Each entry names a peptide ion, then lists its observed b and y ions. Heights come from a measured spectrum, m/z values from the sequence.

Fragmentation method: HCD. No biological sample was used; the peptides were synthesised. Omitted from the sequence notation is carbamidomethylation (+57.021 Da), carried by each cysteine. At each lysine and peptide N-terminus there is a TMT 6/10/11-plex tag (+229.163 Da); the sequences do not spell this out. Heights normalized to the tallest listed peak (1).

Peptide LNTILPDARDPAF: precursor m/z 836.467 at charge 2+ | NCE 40
mz:166.086 ab:0.060 y1; mz:237.123 ab:0.040 y2; mz:334.176 ab:0.200 y3; mz:343.254 ab:0.290 b1; mz:449.203 ab:0.040 y4; mz:457.297 ab:0.220 b2
mz:558.345 ab:0.500 b3; mz:612.369 ab:0.040 b9++; mz:669.883 ab:0.140 b10++; mz:671.429 ab:0.500 b4; mz:676.341 ab:1.000 y6; mz:784.513 ab:0.380 b5
mz:791.368 ab:0.030 y7; mz:888.421 ab:0.140 y8; mz:996.593 ab:0.160 b7; mz:1001.505 ab:0.070 y9; mz:1114.589 ab:0.040 y10; mz:1215.637 ab:0.040 y11
mz:1329.680 ab:0.090 y12

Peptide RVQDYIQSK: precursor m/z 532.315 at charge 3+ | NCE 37
mz:193.639 ab:0.030 b1++; mz:232.158 ab:0.010 y2++; mz:296.187 ab:0.010 y3++; mz:307.203 ab:0.030 b3++; mz:364.716 ab:1.000 b4++; mz:376.276 ab:0.140 y1
mz:386.271 ab:0.020 b1; mz:446.248 ab:0.270 b5++; mz:463.308 ab:0.390 y2; mz:485.340 ab:0.020 b2; mz:502.790 ab:0.120 b6++; mz:566.819 ab:0.130 b7++
mz:591.366 ab:0.400 y3; mz:610.335 ab:0.020 b8++; mz:613.398 ab:0.010 b3; mz:704.450 ab:0.080 y4; mz:728.425 ab:0.120 b4; mz:867.514 ab:0.110 y5
mz:891.489 ab:0.070 b5; mz:1004.573 ab:0.030 b6; mz:1132.631 ab:0.020 b7

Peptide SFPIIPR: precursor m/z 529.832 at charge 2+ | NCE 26
mz:175.119 ab:0.250 y1; mz:272.172 ab:0.290 y2; mz:317.202 ab:0.280 b1; mz:464.271 ab:0.440 b2; mz:595.393 ab:0.460 y5; mz:674.407 ab:0.480 b4
mz:742.461 ab:0.230 y6; mz:787.492 ab:1.000 b5; mz:884.544 ab:0.040 b6

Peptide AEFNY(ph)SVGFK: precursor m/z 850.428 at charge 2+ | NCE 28
mz:301.207 ab:0.700 b1; mz:376.276 ab:0.900 y1; mz:430.250 ab:1.000 b2; mz:523.344 ab:0.330 y2; mz:577.318 ab:0.280 b3; mz:580.366 ab:0.940 y3
mz:679.434 ab:0.200 y4; mz:691.361 ab:0.290 b4; mz:766.466 ab:0.350 y5; mz:934.391 ab:0.260 b5; mz:1009.496 ab:0.130 y6; mz:1021.423 ab:0.140 b6
mz:1120.491 ab:0.330 b7; mz:1123.539 ab:0.280 y7; mz:1177.513 ab:0.170 b8; mz:1270.607 ab:0.550 y8; mz:1324.581 ab:0.310 b9; mz:1399.650 ab:0.140 y9

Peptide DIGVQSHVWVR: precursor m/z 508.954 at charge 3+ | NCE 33
mz:175.119 ab:0.280 y1; mz:274.187 ab:0.080 y2; mz:345.197 ab:0.147 b1; mz:348.701 ab:0.293 y5++; mz:392.217 ab:0.120 y6++; mz:456.246 ab:0.040 y7++
mz:458.281 ab:0.120 b2; mz:460.267 ab:0.720 y3; mz:483.764 ab:0.253 b7++; mz:505.780 ab:0.013 y8++; mz:515.303 ab:1.000 b3; mz:533.298 ab:0.173 b8++
mz:534.291 ab:0.040 y9++; mz:559.335 ab:0.840 y4; mz:590.833 ab:0.027 y10++; mz:614.371 ab:0.720 b4; mz:626.338 ab:0.040 b9++; mz:675.872 ab:0.080 b10++
mz:696.394 ab:0.333 y5; mz:742.430 ab:0.293 b5; mz:783.426 ab:0.453 y6; mz:829.462 ab:0.307 b6; mz:911.485 ab:0.147 y7; mz:1067.574 ab:0.027 y9

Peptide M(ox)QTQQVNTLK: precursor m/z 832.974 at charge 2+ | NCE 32
mz:376.276 ab:1.000 y1; mz:377.206 ab:0.286 b1; mz:489.360 ab:0.357 y2; mz:505.264 ab:0.143 b2; mz:590.407 ab:0.286 y3; mz:606.312 ab:0.143 b3
mz:704.450 ab:0.571 y4; mz:734.370 ab:0.071 b4; mz:803.519 ab:0.428 y5; mz:862.429 ab:0.214 b5; mz:931.577 ab:0.286 y6; mz:961.497 ab:0.214 b6
mz:1059.636 ab:0.357 y7; mz:1075.540 ab:0.071 b7; mz:1160.684 ab:0.286 y8; mz:1176.588 ab:0.071 b8; mz:1288.742 ab:0.286 y9

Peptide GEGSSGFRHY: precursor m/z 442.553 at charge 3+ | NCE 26
mz:182.081 ab:0.430 y1; mz:319.140 ab:0.110 y2; mz:340.169 ab:0.260 y5++; mz:383.685 ab:0.360 y6++; mz:416.234 ab:0.200 b2; mz:455.712 ab:0.070 y8++
mz:473.256 ab:0.590 b3; mz:475.241 ab:0.160 y3; mz:504.259 ab:0.690 b8++; mz:560.288 ab:0.540 b4; mz:572.788 ab:1.000 b9++; mz:622.310 ab:0.330 y4
mz:647.320 ab:0.100 b5; mz:679.331 ab:0.650 y5; mz:704.341 ab:0.190 b6; mz:766.363 ab:0.400 y6